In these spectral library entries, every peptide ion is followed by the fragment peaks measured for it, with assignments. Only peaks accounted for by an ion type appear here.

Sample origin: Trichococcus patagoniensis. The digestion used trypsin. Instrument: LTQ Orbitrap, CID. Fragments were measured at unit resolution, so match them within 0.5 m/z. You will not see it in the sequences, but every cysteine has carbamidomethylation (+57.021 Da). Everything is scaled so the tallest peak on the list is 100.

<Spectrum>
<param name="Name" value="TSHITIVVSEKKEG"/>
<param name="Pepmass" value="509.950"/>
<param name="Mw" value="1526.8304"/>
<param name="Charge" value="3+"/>
<MZ>189.00 326.06 333.20 438.25 447.25 461.21 476.17 545.45 590.38 601.80 670.48 677.25 752.26 776.37</MZ>
<height>2.7 5.7 3.8 6.0 100.0 4.8 18.8 13.6 4.4 35.3 42.1 30.3 17.1 13.7</height>
<label>"b2" "b3" "y3" "y8²⁺" "y12³⁺" "y4" "y13³⁺" "y10²⁺" "y5" "y11²⁺" "y12²⁺" "y6" "b7" "y7"</label>
</Spectrum>
Match confidence: very strong, 99%

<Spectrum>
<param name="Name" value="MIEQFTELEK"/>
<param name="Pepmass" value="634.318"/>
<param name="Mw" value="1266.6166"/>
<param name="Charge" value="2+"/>
<MZ>276.14 624.94 894.68 1023.38 1136.44</MZ>
<height>29.2 50.0 25.5 100.0 14.8</height>
<label>"y2" "precursor-H2O²⁺" "y7" "y8" "y9"</label>
</Spectrum>
Match confidence: very strong, 99%